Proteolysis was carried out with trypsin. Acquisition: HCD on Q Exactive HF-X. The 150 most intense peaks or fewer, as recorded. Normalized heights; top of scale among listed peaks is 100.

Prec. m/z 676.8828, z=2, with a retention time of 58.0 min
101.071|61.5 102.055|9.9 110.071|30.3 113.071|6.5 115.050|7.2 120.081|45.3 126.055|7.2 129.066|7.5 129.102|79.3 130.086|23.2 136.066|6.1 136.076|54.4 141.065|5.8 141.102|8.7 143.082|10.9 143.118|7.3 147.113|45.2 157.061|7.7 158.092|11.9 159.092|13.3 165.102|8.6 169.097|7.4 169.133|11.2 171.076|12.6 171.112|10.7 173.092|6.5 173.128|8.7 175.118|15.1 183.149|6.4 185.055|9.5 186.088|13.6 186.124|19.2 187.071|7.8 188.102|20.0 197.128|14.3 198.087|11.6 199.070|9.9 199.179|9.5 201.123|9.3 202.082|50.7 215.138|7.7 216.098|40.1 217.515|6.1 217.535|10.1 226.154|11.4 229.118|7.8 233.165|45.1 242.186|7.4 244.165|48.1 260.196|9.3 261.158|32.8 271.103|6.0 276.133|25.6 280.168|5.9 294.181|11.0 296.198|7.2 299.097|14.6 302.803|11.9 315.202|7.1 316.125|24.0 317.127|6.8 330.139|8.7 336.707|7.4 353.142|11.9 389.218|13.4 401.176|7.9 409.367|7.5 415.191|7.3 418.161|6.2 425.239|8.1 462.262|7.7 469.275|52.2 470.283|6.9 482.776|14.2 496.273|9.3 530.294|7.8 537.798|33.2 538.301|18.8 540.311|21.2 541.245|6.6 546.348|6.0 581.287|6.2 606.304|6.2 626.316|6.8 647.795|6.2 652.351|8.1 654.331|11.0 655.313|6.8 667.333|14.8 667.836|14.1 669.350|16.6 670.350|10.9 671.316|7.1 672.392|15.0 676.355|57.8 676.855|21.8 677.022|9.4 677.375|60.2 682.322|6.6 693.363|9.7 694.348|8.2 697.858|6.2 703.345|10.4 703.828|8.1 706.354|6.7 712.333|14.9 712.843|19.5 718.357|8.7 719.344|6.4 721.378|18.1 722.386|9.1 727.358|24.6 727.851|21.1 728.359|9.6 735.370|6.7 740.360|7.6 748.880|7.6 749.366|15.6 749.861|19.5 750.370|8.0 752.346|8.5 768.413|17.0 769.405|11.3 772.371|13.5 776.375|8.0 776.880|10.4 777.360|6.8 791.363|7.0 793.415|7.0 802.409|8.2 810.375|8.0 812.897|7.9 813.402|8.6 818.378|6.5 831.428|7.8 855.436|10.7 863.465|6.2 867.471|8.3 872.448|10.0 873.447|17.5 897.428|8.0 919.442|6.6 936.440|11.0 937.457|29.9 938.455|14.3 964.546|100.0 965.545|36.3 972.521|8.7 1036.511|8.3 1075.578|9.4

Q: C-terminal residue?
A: Lysine, symbol K.

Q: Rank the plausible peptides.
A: IFQPVVEAPGAPK
How sure: 99%
Could also be: none in contention

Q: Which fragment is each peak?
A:
147.113,y1
244.165,y2
315.202,y3
469.275,y5
540.311,y6
669.350,y7
768.413,y8
964.546,y10
482.776,y10++
261.158,b2
389.218,b3
129.102,y1-H2O
130.086,y1-NH3
226.154,y2-H2O
425.239,y9-H2O++
1075.578,y11-NH3
537.798,y11-H2O++
867.471,b8-NH3
233.165,a2
296.198,int PVV
496.273,int PVVEA
101.071,immonium Q
102.055,immonium E
120.081,immonium F
470.283,y5 iso1
538.301,y11-H2O++ iso1
670.350,y7 iso1
965.545,y10 iso1